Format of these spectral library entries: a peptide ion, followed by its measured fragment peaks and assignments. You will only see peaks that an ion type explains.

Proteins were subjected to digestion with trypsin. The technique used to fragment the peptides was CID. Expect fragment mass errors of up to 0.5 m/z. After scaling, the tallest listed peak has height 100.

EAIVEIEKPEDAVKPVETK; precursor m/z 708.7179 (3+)
- (962.86, 58.5) y17++
- (939.35, 39.1) b17++
- (906.23, 100.0) y16++
- (871.38, 23.4) y8
- (856.67, 93.7) y15++
- (792.28, 97.4) y14++
- (671.23, 53.6) y12++
- (642.36, 97.3) y17+++
- (606.68, 27.9) y11++
- (604.49, 54.3) y16+++
- (574.49, 13.5) y5 isotope
- (573.52, 33.3) y5
- (542.39, 28.6) b5
- (436.40, 34.4) y8++
- (248.22, 19.8) y2
Reliability: secure, 99%

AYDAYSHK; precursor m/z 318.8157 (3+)
- (534.38, 3.3) y4
- (442.43, 46.2) y7++
- (421.27, 2.3) b4
- (371.29, 3.8) y3
- (360.85, 100.0) y6++
- (350.21, 1.9) b3
- (303.31, 12.5) y5++
- (235.06, 10.8) b2 or y6-H2O+++
- (207.20, 18.3) a2
- (136.08, 5.2) immonium Y
Reliability: secure, 99%

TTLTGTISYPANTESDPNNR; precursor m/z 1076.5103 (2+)
- (1737.02, 4.5) y16 isotope
- (1736.03, 4.9) y16
- (1653.89, 5.2) b16 isotope
- (1652.96, 4.3) b16
- (1636.02, 2.6) b16-H2O isotope
- (1634.91, 4.7) b16-H2O
- (1578.87, 3.6) y14 isotope
- (1577.87, 6.2) y14
- (1465.72, 15.4) y13 isotope
- (1464.75, 30.7) y13
- (1447.75, 5.1) y13-NH3
- (1378.72, 7.2) y12 isotope
- (1377.78, 16.1) y12
- (1220.79, 2.3) b12
- (1215.65, 56.6) y11 isotope
- (1214.66, 100.0) y11
- (1197.65, 4.6) y11-NH3
- (1196.57, 4.1) y11-H2O
- (1046.62, 8.3) y9
- (938.61, 2.7) b9
- (933.62, 4.5) y8 isotope
- (932.46, 9.0) y8
- (921.46, 8.9) b9-H2O isotope
- (920.58, 15.2) b9-H2O
- (831.52, 2.7) y7
- (789.51, 9.3) y14++
- (758.54, 1.6) b8-H2O isotope
- (757.49, 7.0) b8-H2O
- (702.49, 4.6) y6
- (688.48, 1.9) b7
- (615.36, 2.7) y5
- (501.21, 2.0) y4 isotope
- (500.30, 20.3) y4
Reliability: secure, 99%

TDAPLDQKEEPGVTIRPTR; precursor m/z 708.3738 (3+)
- (918.93, 20.7) y16++
- (813.72, 15.4) y14++
- (756.20, 22.1) y13++
- (691.70, 16.2) y12++
- (690.63, 13.8) b13++
- (681.88, 4.4) b13-H2O++
- (636.71, 100.0) y17+++
- (630.72, 10.7) y17-H2O+++ or y17-NH3+++
- (628.20, 11.5) y11++
- (612.98, 67.8) b11++ or y16+++
- (607.11, 10.3) y16-H2O+++ or y16-NH3+++
- (580.50, 3.9) y15+++
- (542.81, 4.7) y14+++
- (499.05, 21.2) y9++
- (373.30, 2.6) y3
- (276.13, 2.3) y2
Reliability: secure, 99%